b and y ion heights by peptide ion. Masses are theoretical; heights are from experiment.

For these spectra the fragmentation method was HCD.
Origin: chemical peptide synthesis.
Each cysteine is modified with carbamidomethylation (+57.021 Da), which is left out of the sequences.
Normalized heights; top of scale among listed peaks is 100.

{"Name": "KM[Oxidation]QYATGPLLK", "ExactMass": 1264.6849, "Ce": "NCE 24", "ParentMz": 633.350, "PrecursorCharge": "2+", "mz": [147.113,260.197,276.138,373.281,404.196,447.213,470.334,503.755,527.355,560.297,567.260,569.302,628.403,638.297,699.440,739.344,796.366,862.503,990.562,1006.503,1119.587,1137.597], "intensity": [41,38,27,3,8,11,15,18,26,15,10,100,37,17,40,12,21,43,72,53,37,76], "ann": ["y1+","y2+","b2+","y3+","b3+","b8++","y4+","b9++","y5+","b10++","b4+","y10++","y6+","b5+","y7+","b6+","b7+","y8+","y9+","b9+","b10+","y10+"]}

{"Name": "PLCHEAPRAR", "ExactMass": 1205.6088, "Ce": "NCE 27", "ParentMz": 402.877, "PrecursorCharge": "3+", "mz": [175.119,211.144,285.677,350.198,371.175,418.728,481.237,498.743,555.285,570.347,637.276], "intensity": [4,7,10,5,4,23,2,100,72,4,1], "ann": ["y1+","b2+","y5++","y6++","b3+","y7++","b8++","y8++","y9++","y5+","b5+"]}

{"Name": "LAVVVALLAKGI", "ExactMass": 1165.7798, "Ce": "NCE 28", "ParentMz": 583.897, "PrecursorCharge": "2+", "mz": [132.102,185.128,189.123,284.197,317.218,383.265,388.255,392.768,482.334,501.340,553.371,614.424,666.455,685.461,779.539,784.529,850.576,883.598,982.666,1053.703], "intensity": [18,86,36,100,39,67,32,2,21,28,20,36,22,66,6,69,7,50,23,8], "ann": ["y1+","b2+","y2+","b3+","y3+","b4+","y4+","y8++","b5+","y5+","b6+","y6+","b7+","y7+","b8+","y8+","b9+","y9+","y10+","y11+"]}

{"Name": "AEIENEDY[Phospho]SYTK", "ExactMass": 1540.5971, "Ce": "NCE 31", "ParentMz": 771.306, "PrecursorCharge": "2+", "mz": [147.113,201.087,248.160,314.171,411.224,443.214,493.181,498.256,550.203,557.257,614.724,671.266,686.299,741.286,856.312,985.355,1099.398,1228.441,1341.525], "intensity": [12,100,18,25,12,7,1,20,5,2,2,5,3,30,57,21,97,50,21], "ann": ["y1+","b2+","y2+","b3+","y3+","b4+","y7++","y4+","y8++","b5+","y9++","y10++","b6+","y5+","y6+","y7+","y8+","y9+","y10+"]}

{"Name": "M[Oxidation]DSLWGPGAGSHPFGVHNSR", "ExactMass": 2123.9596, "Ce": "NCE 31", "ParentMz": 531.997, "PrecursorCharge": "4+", "mz": [175.119,257.130,263.070,350.102,376.194,408.709,441.550,457.236,463.186,473.901,492.908,513.253,525.765,569.281,597.792,612.321,633.310,661.821,669.343,706.286,710.347,738.858,816.411,831.898,913.464], "intensity": [10,5,45,23,10,4,5,45,6,96,22,17,12,5,34,5,25,100,19,12,60,74,6,5,60], "ann": ["y1+","y4++","b2+","b3+","y3+","y7++","y13+++","y8++","b4+","y14+++","y15+++","y4+","y9++","y10++","y11++","y5+","y12++","y13++","y6+","b6+","y14++","y15++","y7+","y16++","y8+"]}

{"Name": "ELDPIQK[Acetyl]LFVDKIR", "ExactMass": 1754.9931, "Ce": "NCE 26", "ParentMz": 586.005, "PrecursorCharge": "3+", "mz": [175.119,243.134,315.700,389.235,416.298,445.777,530.829,531.325,594.859,630.393,651.401,699.927,757.440,777.462,813.983,890.546,1060.651,1188.710], "intensity": [2,4,2,4,3,3,12,8,31,3,18,100,56,6,3,5,3,2], "ann": ["y1+","b2+","y5++","y6++","y3+","y7++","y8++","y4+","y9++","y5+","y10++","y11++","y12++","y6+","y13++","y7+","y8+","y9+"]}

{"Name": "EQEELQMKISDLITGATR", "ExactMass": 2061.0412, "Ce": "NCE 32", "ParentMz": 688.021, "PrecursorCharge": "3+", "mz": [175.119,253.140,258.108,276.167,309.682,347.204,387.151,404.225,505.273,516.194,587.843,618.357,629.278,653.363,717.393,731.441,773.935,838.456,846.468,888.377,902.977,933.500,967.007,1046.584,1129.556,1174.679,1305.719,1331.615], "intensity": [11,3,11,3,1,4,3,36,100,2,10,42,2,7,6,20,10,10,17,2,21,37,2,20,1,8,4,2], "ann": ["y1+","y5++","b2+","y2+","y6++","y3+","b3+","y4+","y5+","b4+","y11++","y6+","b5+","y12++","y13++","y7+","y14++","y15++","y8+","b7+","y16++","y9+","y17++","y10+","b9+","y11+","y12+","b11+"]}

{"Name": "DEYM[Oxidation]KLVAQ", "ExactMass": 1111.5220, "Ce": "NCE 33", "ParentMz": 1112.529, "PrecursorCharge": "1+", "mz": [147.076,218.114,245.077,317.182,408.140,430.266,555.176,558.361,683.271,796.355,868.460,895.423,966.460,997.502], "intensity": [5,5,44,2,100,2,65,23,25,74,2,29,9,2], "ann": ["y1+","y2+","b2+","y3+","b3+","y4+","b4+","y5+","b5+","b6+","y7+","b7+","b8+","y8+"]}

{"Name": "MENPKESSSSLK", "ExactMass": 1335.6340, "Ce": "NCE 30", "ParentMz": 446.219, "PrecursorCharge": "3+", "mz": [147.113,260.197,261.090,300.644,347.229,433.235,434.261,481.761,521.293,538.783,603.304,608.325,737.368,865.463,962.515], "intensity": [16,6,33,1,5,2,8,7,13,100,1,22,13,1,2], "ann": ["y1+","y2+","b2+","b5++","y3+","y8++","y4+","y9++","y5+","y10++","y11++","y6+","y7+","y8+","y9+"]}